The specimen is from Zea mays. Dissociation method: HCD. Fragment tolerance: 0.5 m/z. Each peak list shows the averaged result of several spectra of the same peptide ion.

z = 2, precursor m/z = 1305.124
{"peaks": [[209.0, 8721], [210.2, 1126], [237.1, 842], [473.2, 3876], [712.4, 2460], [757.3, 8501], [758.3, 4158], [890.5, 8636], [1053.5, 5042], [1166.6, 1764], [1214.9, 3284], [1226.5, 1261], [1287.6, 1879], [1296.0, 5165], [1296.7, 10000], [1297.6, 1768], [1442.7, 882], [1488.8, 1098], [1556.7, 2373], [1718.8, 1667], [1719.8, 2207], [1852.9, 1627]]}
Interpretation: AHTYLGNPEN(deam)ESEIYPDFVTIAK
P(correct): 70%
Other possibilities: AHTYLGN(deam)PENESEIYPDFVTIAK, 15%
Same sequence; the site is what is uncertain.
Organism: Zea mays
Peak assignments (best match): b2+ at 209.0, b4+ at 473.2, b7+ at 757.3, b7+ isotope at 758.3, y8+ at 890.5, y9+ at 1053.5, y10+ at 1166.6, parent-H2O++ at 1296.0, b14+ at 1556.7, b15+ at 1719.8, y16+ at 1852.9